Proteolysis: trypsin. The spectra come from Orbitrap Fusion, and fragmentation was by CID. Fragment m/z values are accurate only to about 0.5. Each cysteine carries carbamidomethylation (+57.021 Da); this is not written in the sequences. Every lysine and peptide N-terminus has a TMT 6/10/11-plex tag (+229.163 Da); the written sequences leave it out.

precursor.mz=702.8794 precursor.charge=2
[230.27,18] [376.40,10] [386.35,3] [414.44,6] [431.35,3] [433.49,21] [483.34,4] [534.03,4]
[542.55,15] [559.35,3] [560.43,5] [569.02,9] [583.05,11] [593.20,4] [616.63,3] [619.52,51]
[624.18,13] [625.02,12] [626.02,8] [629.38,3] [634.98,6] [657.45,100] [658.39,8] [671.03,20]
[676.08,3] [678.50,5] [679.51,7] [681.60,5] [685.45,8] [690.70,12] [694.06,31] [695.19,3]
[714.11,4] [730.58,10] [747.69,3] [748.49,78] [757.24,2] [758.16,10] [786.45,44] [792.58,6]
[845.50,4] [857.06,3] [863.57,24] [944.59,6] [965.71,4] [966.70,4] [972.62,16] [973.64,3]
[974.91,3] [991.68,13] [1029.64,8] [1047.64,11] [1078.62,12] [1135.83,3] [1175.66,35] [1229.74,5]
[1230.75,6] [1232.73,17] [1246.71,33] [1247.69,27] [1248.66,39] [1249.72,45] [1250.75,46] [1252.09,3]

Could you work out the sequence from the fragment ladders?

In neutral form, the 2+ precursor at m/z 702.8794 has a mass of 1403.744 Da.

For the y series, read from the C-terminus and start from water plus a proton (19.018):
y1 376.40: +357.38 = K(+229.16)
y2 433.49: +57.09 = G
y3 619.52: +186.03 = W
y4 748.49: +128.97 = E
y5 863.57: +115.08 = D
y6 991.68: +128.11 = Q
y7 1078.62: +86.94 = S
Step from the final y ion to the whole peptide (MH+): 326.13 = P with the terminal +229.16

b ladder from the N-terminus, baseline proton = 1.007:
b2 414.44: +413.43 = a gap that may be A + L/I, or P + S, after taking off the terminal +229.16 (this step gives no order)
b3 542.55: +128.11 = Q
b4 657.45: +114.90 = D
b5 786.45: +129.00 = E
b6 972.62: +186.17 = W
b7 1029.64: +57.02 = G
MH+ minus water minus the last b ion: 357.10 = K(+229.16)

PSQDEWGK matches; calculated mass 1403.745 Da.

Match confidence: near certain
What each peak is:
657.45 b_4
748.49 y_4
619.52 y_3
786.45 b_5
694.06 precursor-H2O 2+
863.57 y_5
433.49 y_2
972.62 b_6
542.55 b_3
991.68 y_6
1078.62 y_7
730.58 y_4-H2O
376.40 y_1
1029.64 b_7
658.39 b_4 isotope
414.44 b_2
944.59 a_6
845.50 y_5-H2O
629.38 a_4
386.35 a_2